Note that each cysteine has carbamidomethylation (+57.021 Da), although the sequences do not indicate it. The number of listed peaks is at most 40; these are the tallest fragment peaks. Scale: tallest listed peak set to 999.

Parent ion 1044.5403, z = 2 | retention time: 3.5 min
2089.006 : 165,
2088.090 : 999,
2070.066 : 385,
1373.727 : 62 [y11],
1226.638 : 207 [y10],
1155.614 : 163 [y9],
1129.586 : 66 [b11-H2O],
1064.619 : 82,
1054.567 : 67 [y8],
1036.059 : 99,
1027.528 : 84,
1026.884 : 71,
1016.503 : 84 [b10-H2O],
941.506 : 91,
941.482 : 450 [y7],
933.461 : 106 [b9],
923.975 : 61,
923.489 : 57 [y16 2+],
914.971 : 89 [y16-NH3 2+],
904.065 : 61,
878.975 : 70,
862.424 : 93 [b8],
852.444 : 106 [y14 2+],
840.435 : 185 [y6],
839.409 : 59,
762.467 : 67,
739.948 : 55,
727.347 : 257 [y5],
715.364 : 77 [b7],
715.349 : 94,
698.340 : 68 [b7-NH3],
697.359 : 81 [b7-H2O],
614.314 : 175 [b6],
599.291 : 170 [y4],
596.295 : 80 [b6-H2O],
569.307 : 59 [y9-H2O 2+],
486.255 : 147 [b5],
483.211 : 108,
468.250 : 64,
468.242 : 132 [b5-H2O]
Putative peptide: IEAATQTFATITLQNYFR
Confidence: 0.99
Modified residues: none; Chemical formula: C95H146N24O29; Bond coverage: 12 of 17; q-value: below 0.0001; Source protein: Protein translocase subunit SecA (secA, A0A3M7TCD5); Taxon: Chryseobacterium nematophagum; Precursor neutral mass: 2087.066 Da

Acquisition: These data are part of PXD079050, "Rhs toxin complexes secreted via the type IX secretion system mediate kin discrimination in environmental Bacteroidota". Sample origin: Chryseobacterium nematophagum. Sample details: material: culture supernatant (secreted proteins); time: overnight culture; extract: TCA precipitation. Proteolysis was carried out with trypsin. The spectra were recorded on timsTOF HT.